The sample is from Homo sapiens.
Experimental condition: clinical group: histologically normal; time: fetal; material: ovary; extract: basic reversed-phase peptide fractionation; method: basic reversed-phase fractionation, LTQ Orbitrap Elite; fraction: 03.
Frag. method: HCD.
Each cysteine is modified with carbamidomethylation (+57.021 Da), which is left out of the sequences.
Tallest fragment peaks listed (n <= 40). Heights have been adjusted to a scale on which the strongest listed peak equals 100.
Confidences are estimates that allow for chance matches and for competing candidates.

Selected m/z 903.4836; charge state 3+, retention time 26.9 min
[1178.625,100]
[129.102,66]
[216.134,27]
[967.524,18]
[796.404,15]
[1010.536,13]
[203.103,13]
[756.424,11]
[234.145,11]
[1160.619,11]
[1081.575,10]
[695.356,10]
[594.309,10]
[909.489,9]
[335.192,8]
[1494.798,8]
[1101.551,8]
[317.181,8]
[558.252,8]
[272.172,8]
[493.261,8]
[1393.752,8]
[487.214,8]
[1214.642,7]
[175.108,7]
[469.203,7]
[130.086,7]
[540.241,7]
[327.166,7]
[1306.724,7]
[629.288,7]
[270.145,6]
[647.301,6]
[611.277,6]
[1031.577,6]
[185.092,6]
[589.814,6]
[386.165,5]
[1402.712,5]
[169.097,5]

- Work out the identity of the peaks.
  {"234.15": "y2", "335.19": "y3", "493.26": "y5", "594.31": "y6", "695.36": "y7", "796.40": "y8", "909.49": "y9", "1010.54": "y10", "1081.58": "y11", "1178.63": "y12", "589.81": "y12++", "1306.72": "y13", "1393.75": "y14", "1494.80": "y15", "967.52": "y20++", "1031.58": "y21++", "203.10": "b2", "647.30": "b7", "1101.55": "b12", "1214.64": "b13", "1402.71": "b15", "129.10": "y1-H2O", "130.09": "y1-NH3", "216.13": "y2-H2O", "317.18": "y3-H2O", "1160.62": "y12-H2O", "185.09": "b2-H2O", "386.17": "b4-H2O", "487.21": "b5-H2O", "558.25": "b6-H2O", "629.29": "b7-H2O", "175.11": "a2", "169.10": "internal PA", "270.15": "internal PAT", "327.17": "internal PAAS"}

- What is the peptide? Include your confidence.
  TTNSTAAKPAASITSKPATLTTTSATSK [99%]